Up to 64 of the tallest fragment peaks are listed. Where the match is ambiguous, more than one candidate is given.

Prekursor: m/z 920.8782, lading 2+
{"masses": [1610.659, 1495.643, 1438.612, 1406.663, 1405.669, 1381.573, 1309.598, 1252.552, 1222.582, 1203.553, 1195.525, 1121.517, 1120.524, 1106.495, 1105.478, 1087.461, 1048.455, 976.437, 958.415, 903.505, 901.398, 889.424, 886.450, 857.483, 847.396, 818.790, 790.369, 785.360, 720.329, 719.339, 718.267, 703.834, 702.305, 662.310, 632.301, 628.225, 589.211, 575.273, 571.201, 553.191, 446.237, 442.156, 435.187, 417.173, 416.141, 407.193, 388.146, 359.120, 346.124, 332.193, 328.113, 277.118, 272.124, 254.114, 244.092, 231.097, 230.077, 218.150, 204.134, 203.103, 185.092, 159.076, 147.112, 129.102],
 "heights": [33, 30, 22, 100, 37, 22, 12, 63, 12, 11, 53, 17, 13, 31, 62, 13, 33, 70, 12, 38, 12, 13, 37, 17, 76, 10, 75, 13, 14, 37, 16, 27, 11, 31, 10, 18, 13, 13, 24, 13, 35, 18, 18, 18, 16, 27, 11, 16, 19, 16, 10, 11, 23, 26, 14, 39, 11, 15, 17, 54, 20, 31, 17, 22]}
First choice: not identified

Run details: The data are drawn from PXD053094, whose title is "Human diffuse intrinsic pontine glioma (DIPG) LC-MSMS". Sample from Homo sapiens. The peptides result from digestion with trypsin. Mass spectrometer: Q Exactive HF. Fragmentation method: HCD.